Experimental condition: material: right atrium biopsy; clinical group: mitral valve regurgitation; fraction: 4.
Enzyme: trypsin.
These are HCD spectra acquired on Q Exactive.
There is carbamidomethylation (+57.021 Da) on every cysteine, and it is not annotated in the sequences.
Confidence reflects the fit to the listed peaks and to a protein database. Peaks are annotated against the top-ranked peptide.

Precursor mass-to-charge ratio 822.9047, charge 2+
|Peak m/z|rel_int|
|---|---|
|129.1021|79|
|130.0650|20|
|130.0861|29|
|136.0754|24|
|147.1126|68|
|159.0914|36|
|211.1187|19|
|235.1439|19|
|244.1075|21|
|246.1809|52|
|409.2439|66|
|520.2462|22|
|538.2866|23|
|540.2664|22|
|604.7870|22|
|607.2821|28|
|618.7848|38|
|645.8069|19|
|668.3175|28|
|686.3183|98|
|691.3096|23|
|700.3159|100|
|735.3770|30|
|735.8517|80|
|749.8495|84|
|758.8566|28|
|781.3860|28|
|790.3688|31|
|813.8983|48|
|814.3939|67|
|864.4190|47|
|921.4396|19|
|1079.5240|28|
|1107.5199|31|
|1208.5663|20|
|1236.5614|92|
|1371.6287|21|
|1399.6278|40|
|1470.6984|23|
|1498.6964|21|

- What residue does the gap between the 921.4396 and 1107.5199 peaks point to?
  The interval measures 186.0803 and matches tryptophan (W), residue mass 186.0793.

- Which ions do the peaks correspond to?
  y1 +K 147.1126; y2 +V 246.1809; y3 +Y 409.2439; y4 +E 538.2866; y6 +GW 781.3860; b4 520.2462; b5 +S 607.2821; b6 +K 735.3770; b7 +E 864.4190; b8 +G 921.4396; b9 +W 1107.5199; b10 +E 1236.5614; b10^2 618.7848; b11 +Y 1399.6278; b11^2 700.3159; b12 +V 1498.6964; b12^2 749.8495; y1-H2O 129.1021; y1-NH3 130.0861; b2-NH3 211.1187; b11-H2O^2 691.3096; a9 1079.5240; a10 1208.5663; a11 1371.6287; a12 1470.6984; p-H2O^2 813.8983; p-NH3^2 814.3939; internal GW 244.1075; immonium Y 136.0754; immonium W 159.0914

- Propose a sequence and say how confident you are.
  AREYSKEGWEYVK [99%]

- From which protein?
  MICOS complex subunit MIC13 (MICOS13, Q5XKP0), residues 102 to 114.

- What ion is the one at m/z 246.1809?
  The peak at m/z 246.1809 is assigned to y2, which represents the last 2 residues (VK), charge 1+.

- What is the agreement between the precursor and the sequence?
  The mass error is +0.3 ppm, as the calculated m/z is 822.9045.